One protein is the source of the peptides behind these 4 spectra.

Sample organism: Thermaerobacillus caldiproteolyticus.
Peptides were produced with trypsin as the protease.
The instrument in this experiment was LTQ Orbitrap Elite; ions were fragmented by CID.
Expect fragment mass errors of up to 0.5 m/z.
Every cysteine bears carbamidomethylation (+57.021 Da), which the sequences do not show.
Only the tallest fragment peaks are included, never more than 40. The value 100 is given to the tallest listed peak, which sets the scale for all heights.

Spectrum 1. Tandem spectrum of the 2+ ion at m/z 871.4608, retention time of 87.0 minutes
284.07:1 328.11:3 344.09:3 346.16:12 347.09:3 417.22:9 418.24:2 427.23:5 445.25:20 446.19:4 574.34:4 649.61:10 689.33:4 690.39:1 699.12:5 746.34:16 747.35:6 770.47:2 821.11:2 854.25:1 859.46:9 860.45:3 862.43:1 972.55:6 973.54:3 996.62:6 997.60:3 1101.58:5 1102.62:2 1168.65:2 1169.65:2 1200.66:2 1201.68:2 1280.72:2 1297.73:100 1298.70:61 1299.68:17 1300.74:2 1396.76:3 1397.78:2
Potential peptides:
- TPFVPVELIGDENGVR (99%)
Assignments:
y12+: 1297.73
y12+ iso1: 1298.70
y4+ or b4+: 445.25
y7+: 746.34
b3+: 346.16
y12++: 649.61
a4+: 417.22
y8+: 859.46
b9+: 996.62
y9+: 972.55
y7+ iso1: 747.35
y10+: 1101.58
y13++: 699.12
y6+: 689.33
y5+: 574.34
y13+: 1396.76
y8+ iso1: 860.45
b9+ iso1: 997.60
y9+ iso1: 973.54
b3-H2O+: 328.11
y10+ iso1: 1102.62
y11+: 1200.66
y13+ iso1: 1397.78
y15++: 821.11
y11+ iso1: 1201.68
b11+: 1168.65
b7+: 770.47
b11+ iso1: 1169.65
y6+ iso1: 690.39

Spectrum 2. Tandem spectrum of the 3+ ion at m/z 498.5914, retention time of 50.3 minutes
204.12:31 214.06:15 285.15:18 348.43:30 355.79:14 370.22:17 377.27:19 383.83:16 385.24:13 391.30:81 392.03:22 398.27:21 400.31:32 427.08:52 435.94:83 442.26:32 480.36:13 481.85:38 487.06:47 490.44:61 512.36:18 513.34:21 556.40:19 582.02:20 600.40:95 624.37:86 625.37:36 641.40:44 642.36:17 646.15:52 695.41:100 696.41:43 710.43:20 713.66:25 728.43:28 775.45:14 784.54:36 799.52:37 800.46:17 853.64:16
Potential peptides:
- RLELESAAQYEGK (99%)
Assignments:
y6+: 695.41
y5+: 624.37
b8++: 435.94
y8++ or b8-H2O++: 427.08
b11++: 646.15
b5+: 641.40
y6+ iso1: 696.41
b7+: 799.52
y5+ iso1: 625.37
b7++: 400.31
y2+: 204.12
y6++: 348.43
b6+: 728.43
b6-H2O+: 710.43
b4+: 512.36
b7+ iso1: 800.46
b5+ iso1: 642.36
y7++: 383.83
b6-H2O++: 355.79

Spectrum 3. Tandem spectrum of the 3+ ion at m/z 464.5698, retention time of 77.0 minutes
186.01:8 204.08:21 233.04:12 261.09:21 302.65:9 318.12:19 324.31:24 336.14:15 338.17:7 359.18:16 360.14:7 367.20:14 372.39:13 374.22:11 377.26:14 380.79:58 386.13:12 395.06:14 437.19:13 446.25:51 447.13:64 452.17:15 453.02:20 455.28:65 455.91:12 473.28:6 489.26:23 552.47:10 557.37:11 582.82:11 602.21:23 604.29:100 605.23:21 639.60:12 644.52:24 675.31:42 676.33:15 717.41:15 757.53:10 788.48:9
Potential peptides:
- NLHYFIDDLNK (99%)
Assignments:
y5+: 604.29
b5+: 675.31
y4+: 489.26
y5+ iso1: 605.23
y2+: 261.09
y6++: 359.18
b7++: 452.17
y6+: 717.41
b5+ iso1: 676.33
y10++: 639.60
y9++: 582.82
b9-H2O++: 557.37
y3+: 374.22
y5++: 302.65
b6+: 788.48
b5++: 338.17

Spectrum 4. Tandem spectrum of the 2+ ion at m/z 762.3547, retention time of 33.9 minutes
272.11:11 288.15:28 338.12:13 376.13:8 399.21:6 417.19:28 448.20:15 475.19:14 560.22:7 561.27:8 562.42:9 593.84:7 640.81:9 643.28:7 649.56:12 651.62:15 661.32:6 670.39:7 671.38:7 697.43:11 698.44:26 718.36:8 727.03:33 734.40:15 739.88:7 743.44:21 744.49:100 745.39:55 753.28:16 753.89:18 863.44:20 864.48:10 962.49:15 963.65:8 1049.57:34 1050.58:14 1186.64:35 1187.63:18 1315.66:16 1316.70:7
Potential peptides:
- AHEHSVENLMNSR (99%)
Assignments:
y10+: 1186.64
y9+: 1049.57
y12++: 727.03
y7+: 863.44
y10+ iso1: 1187.63
y11+: 1315.66
precursor-H2O++: 753.28
y8+: 962.49
y6+: 734.40
b4+: 475.19
y9+ iso1: 1050.58
b3+: 338.12
y11-H2O++: 649.56
y7+ iso1: 864.48
b5+: 562.42
y8+ iso1: 963.65
y3+: 376.13
y10++: 593.84
y11+ iso1: 1316.70
b6-H2O+: 643.28
b6+: 661.32

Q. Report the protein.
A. Ferredoxin--NADP reductase (HNR31_002408, A0A7W0BZ34).

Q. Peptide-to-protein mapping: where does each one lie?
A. RLELESAAQYEGK (128-140), NLHYFIDDLNK (141-151), AHEHSVENLMNSR (191-203), TPFVPVELIGDENGVR (208-223).

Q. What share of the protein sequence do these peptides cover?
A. covered=53; length=330 residues; coverage=16%